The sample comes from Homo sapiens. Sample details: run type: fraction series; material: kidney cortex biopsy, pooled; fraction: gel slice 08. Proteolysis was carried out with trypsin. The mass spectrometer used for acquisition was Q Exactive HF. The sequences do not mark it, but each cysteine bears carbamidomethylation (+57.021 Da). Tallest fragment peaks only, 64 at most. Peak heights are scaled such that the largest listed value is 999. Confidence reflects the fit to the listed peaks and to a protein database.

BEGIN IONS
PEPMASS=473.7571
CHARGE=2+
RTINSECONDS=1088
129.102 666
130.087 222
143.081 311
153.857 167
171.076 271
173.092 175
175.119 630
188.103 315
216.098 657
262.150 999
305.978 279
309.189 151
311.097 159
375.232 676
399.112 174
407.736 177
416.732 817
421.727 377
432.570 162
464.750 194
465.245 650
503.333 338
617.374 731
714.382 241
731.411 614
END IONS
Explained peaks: 175.119 [y1 +R]; 262.150 [y2 +S]; 375.232 [y3 +I]; 503.333 [y4 +K]; 617.374 [y5 +N]; 309.189 [y5++]; 731.411 [y6 +N]; 416.732 [y7++ +T]; 216.098 [b2 +NT]; 714.382 [y6-NH3]; 407.736 [y7-H2O++]; 188.103 [a2]; 464.750 [precursor-H2O++]; 465.245 [precursor-NH3++]
Putative peptide: NTNNKISR
Probability: 99%
Other possibilities: none found
Modifications: none; Chemical formula: C37H67N15O14; Precursor error: +0.5 ppm; Species: Homo sapiens